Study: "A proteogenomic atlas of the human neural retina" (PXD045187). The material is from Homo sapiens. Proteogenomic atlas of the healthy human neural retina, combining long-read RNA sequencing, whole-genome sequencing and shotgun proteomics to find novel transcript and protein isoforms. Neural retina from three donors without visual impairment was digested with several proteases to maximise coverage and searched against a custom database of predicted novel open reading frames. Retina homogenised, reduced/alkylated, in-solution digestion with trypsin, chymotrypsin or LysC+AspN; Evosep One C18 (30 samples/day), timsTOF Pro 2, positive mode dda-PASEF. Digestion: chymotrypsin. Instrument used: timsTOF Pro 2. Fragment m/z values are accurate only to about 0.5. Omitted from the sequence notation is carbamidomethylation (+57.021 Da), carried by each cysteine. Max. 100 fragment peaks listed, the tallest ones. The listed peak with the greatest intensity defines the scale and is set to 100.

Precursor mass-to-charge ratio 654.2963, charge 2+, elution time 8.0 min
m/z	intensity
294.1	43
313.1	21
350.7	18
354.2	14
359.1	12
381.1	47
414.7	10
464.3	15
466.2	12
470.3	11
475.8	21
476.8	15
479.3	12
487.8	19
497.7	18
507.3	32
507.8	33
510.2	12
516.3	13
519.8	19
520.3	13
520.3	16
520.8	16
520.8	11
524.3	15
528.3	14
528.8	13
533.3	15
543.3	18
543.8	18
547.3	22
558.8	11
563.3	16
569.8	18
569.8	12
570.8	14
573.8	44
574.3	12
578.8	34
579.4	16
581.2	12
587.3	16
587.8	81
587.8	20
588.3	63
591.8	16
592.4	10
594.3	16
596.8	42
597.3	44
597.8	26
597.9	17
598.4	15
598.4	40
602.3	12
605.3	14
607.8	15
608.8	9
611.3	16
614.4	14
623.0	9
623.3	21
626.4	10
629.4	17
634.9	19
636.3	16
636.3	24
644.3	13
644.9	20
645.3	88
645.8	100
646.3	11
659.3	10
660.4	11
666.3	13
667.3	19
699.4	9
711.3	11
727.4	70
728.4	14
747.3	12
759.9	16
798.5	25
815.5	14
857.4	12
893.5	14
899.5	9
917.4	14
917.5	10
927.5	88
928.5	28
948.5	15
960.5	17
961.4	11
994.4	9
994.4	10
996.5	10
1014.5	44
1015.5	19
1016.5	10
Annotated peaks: 294.1 is y2 +CD, 381.1 is y3 +S, 510.2 is y4 +E, 581.2 is y5 +A, 994.4 is y8 +RKE, 596.8 is y10++ +VV, 470.3 is b4, 727.4 is b6 +KE, 798.5 is b7 +A, 927.5 is b8 +E, 1014.5 is b9 +S, 507.8 is b9++, 996.5 is b9-H2O, 587.8 is b10++ or y10-H2O++, 645.3 is precursor-H2O++, 728.4 is b6 iso1, 928.5 is b8 iso1, 1015.5 is b9 iso1
Top candidate: DVVRKEAESCD (0.99)
PTMs: only the fixed ones; Elemental formula: C51H86N16O22S; Theoretical neutral mass: 1306.5823 Da; Precursor mass error: -3.3 ppm; Backbone bonds with an ion: 7 of 10; Precursor neutral mass: 1306.578 Da